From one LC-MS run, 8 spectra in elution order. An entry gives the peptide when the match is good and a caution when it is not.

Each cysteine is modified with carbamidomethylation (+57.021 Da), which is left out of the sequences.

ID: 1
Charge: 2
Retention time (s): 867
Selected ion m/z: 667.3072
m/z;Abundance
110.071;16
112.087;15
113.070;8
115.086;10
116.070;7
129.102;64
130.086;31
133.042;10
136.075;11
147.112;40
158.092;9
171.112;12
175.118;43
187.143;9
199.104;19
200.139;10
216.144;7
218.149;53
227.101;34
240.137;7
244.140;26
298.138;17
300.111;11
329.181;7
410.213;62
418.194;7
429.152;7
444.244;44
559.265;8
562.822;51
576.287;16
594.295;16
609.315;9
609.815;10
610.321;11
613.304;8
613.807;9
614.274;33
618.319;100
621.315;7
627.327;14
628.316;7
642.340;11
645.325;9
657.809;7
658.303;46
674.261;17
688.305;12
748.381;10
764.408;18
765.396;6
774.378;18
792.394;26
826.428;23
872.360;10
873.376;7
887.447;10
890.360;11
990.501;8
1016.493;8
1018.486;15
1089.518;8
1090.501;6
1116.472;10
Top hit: RSPS[Phospho]PSPTPEAK (very likely)
Molecular formula: C53H89N16O22P | Mass error: -5.7 ppm | Protein: SWI/SNF complex subunit SMARCC2 (SMARCC2, Q8TAQ2) | Organism: Homo sapiens | Order not shown by the fragments: R1-S2, P3-S4, P5-S6, P7-T8, P9-E10
Peak assignments:
immonium R-NH3 112.087
y1-H2O 129.102
y1-NH3 130.086
y1 147.112
y2-H2O 200.139
a2 216.144
y2 218.149
internal-PE 227.101
b2 244.140
internal-PEA 298.138
y3-H2O 329.181
b4-H3PO4 410.213
y4 444.244
b6-H3PO4 594.295
p-H3PO4++ 618.319
y6 642.340
p-H2O++ 658.303
b6-H2O 674.261
b8-H3PO4 792.394
y8 826.428
b8-H2O 872.360
b10-H3PO4 1018.486
b10 1116.472

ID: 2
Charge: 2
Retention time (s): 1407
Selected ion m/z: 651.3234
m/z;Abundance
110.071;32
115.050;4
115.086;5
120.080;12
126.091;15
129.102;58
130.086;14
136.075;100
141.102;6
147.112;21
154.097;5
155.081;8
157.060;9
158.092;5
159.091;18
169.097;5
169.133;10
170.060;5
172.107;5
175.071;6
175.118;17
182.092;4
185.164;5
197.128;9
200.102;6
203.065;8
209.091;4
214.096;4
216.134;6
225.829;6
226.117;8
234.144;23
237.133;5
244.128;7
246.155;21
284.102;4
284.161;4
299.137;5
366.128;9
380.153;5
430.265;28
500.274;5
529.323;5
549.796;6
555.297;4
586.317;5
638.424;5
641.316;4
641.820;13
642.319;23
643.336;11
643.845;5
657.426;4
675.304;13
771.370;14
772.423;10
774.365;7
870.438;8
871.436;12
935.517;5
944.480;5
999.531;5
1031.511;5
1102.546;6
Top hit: QAASGLVGQEN[Deamidated]AR (very likely); or QAASGLVGQ[Deamidated]ENAR (long shot)
The site of the modification is ambiguous.
Molecular formula: C52H88N18O21 | Mass error: -3.8 ppm | Protein: RuvB-like 1 (RUVBL1, Q9Y265) | Organism: Homo sapiens | Order not shown by the fragments: Q1-A2, G5-L6, G8-N11
Peak assignments under the best match:
y1-NH3 158.092
a2 172.107
y1 175.118
b2-H2O 182.092
b2 200.102
y2 246.155
p-H2O++ 642.319
y6 675.304
y7 774.365
y9 944.480
y10 1031.511
y11 1102.546

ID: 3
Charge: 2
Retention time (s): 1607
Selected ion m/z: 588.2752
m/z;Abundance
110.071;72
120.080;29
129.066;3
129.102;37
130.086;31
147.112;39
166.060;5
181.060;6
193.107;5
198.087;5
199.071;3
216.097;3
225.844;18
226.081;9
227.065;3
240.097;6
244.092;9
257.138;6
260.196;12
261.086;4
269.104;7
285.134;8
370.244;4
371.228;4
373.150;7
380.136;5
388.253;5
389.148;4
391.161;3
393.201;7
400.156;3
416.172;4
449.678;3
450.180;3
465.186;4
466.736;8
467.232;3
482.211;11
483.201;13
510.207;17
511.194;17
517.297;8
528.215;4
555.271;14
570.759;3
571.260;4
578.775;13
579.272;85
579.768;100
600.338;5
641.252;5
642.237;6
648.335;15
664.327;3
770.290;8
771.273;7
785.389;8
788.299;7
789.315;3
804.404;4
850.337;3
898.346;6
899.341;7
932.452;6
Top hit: QN[Deamidated]FHMEQLK (near certain)
Molecular formula: C51H78N14O16S | Mass error: -7.0 ppm | Protein: SWI/SNF complex subunit SMARCC1 (SMARCC1, Q92922) | Organism: Homo sapiens | Order not shown by the fragments: Q1-N2
Peak assignments:
immonium H 110.071
immonium F 120.080
y1-H2O 129.102
y1-NH3 130.086
y1 147.112
a2 216.097
b2-H2O 226.081
b2-NH3 227.065
b2 244.092
internal-FH-CO 257.138
y2 260.196
internal-HM 269.104
internal-FH 285.134
y3-H2O 370.244
y3-NH3 371.228
b3-H2O 373.150
y3 388.253
internal-MEQ 389.148
b3 391.161
y6++ 393.201
internal-FHM 416.172
b7-H2O++ 449.678
b7-H2O++ 13C 450.180
y7++ 466.736
b4-H2O 510.207
b4-NH3 511.194
y4 517.297
b4 528.215
p-H2O++ 579.272
p-NH3++ 579.768
b5-H2O 641.252
b5-NH3 642.237
y5 648.335
b6-H2O 770.290
b6-NH3 771.273
y6 785.389
b6 788.299
b7-H2O 898.346
b7-NH3 899.341
y7 932.452

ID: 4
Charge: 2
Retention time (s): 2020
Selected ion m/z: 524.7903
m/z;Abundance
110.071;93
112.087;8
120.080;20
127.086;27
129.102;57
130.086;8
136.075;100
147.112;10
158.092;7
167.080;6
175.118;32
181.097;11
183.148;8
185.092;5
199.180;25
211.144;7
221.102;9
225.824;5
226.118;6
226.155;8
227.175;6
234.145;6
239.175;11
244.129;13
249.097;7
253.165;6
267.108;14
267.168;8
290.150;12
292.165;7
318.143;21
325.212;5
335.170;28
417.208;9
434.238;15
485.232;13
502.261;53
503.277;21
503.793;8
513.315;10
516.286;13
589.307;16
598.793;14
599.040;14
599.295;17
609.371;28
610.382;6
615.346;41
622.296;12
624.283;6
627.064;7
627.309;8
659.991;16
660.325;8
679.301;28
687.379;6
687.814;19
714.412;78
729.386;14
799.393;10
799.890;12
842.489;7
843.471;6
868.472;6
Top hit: [Carbamyl]-YKVLPTER (toss-up); or YK[Carbamyl]VLPTER (long shot)
The site of the modification is ambiguous.
Protein: PHD finger protein 10 (PHF10, Q8WUB8) | Organism: Homo sapiens
Peak assignments under the best match:
immonium R-NH3 112.087
immonium Y 136.075
y1-NH3 158.092
y1 175.118
b2-NH3 318.143
b2 335.170
b3-NH3 417.208
b3 434.238
y4-NH3 485.232
y4 502.261
y5 615.346
y6 714.412

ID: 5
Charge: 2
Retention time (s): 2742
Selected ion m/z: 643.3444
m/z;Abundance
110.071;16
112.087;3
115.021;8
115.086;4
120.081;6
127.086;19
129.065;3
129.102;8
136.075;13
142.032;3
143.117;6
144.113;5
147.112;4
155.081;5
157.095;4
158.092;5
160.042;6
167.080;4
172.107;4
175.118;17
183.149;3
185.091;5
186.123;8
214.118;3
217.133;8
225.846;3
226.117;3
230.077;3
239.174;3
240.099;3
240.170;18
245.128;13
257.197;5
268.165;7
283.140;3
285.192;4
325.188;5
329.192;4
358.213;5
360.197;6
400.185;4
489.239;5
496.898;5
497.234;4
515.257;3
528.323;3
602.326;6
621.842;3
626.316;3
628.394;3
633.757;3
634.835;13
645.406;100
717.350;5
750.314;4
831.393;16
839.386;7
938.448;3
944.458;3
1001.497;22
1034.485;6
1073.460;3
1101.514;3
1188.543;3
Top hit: [Carbamyl]-KLGINDIEGQR (likely); or K[Carbamyl]LGINDIEGQR (long shot)
The site of the modification is ambiguous.
Protein: AT-rich interactive domain-containing protein 2 (ARID2, Q68CP9) | Organism: Homo sapiens
Peak assignments under the best match:
immonium R-NH3 112.087
a1 144.113
y1-NH3 158.092
b1 172.107
y1 175.118
a2 257.197
b2-NH3 268.165
b2 285.192
b3-NH3 325.188
y3 360.197
y4 489.239
y5 602.326
p-NH3++ 634.835
y6 717.350
y7 831.393
y9 1001.497

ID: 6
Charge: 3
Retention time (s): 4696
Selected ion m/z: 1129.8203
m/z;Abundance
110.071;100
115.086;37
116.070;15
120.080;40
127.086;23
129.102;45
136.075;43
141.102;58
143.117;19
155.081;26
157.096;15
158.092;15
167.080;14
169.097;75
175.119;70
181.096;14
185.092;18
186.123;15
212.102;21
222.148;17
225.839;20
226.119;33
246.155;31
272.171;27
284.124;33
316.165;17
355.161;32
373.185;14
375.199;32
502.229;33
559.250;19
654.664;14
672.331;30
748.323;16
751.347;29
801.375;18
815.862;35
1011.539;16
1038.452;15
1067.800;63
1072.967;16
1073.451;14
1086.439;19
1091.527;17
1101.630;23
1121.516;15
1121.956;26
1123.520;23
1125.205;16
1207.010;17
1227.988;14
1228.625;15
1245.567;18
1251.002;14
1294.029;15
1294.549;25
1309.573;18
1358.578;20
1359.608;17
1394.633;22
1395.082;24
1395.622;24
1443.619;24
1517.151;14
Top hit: ADPAFGLESSGIAGTTS[Phospho]DEPERIEESGNDEAR (toss-up); or ADPAFGLESSGIAGTT[Phospho]SDEPERIEESGNDEAR (long shot); or ADPAFGLESSGIAGT[Phospho]TSDEPERIEESGNDEAR (long shot)
The site of the modification is ambiguous.
Protein: SWI/SNF complex subunit SMARCC2 (SMARCC2, Q8TAQ2) | Organism: Homo sapiens
Peak assignments under the best match:
immonium F 120.080
y1-NH3 158.092
y1 175.119
y2 246.155
b3 284.124
internal-PAF 316.165
b4 355.161
internal-PAFG 373.185
y3 375.199
b5 502.229
b6 559.250
b7 672.331
y7 748.323
y13++ 751.347
b8 801.375
y14++ 815.862
y30+++ 1067.800
y20-H3PO4++ 1072.967
y19++ 1086.439
y20++ 1121.956
y22++ 1207.010
y25-H3PO4++ 1309.573
y27-H3PO4++ 1394.633
y27++ 1443.619
y28++ 1517.151

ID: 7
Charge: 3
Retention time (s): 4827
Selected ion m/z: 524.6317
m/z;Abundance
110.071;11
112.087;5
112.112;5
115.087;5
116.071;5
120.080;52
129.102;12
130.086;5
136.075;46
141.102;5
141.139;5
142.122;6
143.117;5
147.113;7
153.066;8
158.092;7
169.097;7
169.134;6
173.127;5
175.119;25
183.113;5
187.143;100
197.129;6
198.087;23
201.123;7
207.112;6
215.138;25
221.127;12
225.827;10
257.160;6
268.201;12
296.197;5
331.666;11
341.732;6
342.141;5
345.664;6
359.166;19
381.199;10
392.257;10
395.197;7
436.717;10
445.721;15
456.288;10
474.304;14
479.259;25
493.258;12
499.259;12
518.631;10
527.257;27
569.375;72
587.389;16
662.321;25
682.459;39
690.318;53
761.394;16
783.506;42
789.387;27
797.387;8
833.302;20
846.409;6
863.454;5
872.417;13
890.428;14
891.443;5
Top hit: no peptide assigned

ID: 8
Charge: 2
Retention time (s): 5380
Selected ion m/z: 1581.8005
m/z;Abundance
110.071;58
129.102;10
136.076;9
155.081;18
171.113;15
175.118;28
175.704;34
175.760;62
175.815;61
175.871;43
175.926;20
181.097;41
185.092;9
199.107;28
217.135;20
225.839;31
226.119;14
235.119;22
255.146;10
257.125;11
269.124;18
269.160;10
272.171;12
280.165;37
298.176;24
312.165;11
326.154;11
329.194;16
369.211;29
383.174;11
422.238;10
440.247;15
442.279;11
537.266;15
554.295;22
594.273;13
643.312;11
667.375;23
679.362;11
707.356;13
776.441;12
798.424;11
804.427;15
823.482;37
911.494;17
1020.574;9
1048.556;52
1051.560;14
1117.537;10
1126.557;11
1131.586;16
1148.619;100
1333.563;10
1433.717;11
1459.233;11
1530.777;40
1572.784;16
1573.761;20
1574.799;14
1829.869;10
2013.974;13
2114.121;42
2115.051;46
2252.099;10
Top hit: MIPTVAANIHPSGSGPTPPGMPPMPGNILGPR via the M+1 peak (very likely)
Molecular formula: C139H225N39O39S3 | Protein: SWI/SNF complex subunit SMARCC1 (SMARCC1, Q92922) | Organism: Homo sapiens | Order not shown by the fragments: M1-I2, P3-N8, P11-G15, T17-M21, P23-M24, P25-I28
Peak assignments:
immonium H 110.071
y1 175.118
a2 217.135
y2-NH3 255.146
internal-AAN 257.125
internal-PGN 269.124
y2 272.171
internal-PTV-H2O 280.165
internal-PTV 298.176
y3-NH3 312.165
internal-MPP 326.154
y3 329.194
internal-PTVA 369.211
internal-PPGM 383.174
internal-PTVAA 440.247
y4 442.279
internal-PTVAAN 554.295
b8 798.424
y8 823.482
b9 911.494
b10 1048.556
y10 1051.560
y23-NH3++ 1117.537
y11-NH3 1131.586
y11 1148.619
b15 1433.717
y30++ 1459.233
b16 1530.777
p-NH3++ 1572.784
b21 2013.974

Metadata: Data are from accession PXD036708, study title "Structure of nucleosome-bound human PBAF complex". The sample comes from Homo sapiens. Conditions of this sample: strain: Expi293F; material: purified recombinant PBAF complex bound to acetylated nucleosome; treatment: DSS cross-linking with ADP-BeF3. The sample was digested using trypsin. Instrument: Q Exactive, HCD.